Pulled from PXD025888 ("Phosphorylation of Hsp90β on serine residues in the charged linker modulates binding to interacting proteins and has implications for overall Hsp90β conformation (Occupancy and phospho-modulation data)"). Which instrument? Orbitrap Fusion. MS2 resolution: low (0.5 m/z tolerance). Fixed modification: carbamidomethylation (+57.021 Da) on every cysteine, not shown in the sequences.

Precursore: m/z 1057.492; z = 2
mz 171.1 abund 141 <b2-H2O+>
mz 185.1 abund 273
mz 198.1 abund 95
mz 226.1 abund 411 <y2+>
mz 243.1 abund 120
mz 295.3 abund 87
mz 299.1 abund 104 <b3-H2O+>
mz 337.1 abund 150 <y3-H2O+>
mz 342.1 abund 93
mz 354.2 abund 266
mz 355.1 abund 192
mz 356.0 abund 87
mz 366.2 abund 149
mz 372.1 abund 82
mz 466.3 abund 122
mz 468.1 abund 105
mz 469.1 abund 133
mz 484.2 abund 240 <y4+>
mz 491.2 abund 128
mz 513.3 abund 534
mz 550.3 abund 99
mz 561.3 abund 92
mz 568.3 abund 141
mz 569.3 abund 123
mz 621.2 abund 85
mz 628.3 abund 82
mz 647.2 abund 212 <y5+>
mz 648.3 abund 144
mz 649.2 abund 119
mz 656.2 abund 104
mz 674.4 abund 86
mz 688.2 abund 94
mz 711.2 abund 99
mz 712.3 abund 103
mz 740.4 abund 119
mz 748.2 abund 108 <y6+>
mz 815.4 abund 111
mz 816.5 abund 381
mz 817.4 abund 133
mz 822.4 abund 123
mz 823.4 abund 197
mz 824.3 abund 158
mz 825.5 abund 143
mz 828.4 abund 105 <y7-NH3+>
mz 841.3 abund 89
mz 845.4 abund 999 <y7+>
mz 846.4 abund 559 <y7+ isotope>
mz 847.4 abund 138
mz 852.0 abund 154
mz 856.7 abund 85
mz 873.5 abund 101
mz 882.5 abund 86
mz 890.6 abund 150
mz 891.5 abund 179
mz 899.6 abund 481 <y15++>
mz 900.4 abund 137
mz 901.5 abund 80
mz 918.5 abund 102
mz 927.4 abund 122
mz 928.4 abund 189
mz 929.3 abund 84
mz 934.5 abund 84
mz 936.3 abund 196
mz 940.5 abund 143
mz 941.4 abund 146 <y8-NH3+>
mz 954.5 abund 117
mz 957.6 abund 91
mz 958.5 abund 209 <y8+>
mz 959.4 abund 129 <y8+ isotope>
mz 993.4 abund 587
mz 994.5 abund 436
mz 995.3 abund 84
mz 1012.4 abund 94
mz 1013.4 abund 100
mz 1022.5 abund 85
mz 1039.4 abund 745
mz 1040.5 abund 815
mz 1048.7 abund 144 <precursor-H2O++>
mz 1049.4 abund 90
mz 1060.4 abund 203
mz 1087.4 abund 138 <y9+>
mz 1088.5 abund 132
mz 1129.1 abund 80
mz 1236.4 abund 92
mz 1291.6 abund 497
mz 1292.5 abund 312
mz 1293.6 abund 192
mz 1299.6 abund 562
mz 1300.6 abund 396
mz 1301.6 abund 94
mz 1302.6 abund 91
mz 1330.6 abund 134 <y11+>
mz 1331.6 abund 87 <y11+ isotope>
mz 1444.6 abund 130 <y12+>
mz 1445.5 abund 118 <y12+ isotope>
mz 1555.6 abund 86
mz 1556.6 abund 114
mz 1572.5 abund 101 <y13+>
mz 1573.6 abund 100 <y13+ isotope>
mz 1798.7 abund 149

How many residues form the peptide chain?
Peptide length = 18 residues.

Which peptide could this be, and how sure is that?
STQPQQNNEELPTYEEAK[Label:13C(6)15N(2)] (99%)

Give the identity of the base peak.
It is y7+ at m/z 845.4: the last 7 residues (PTYEEAK), charge 1+.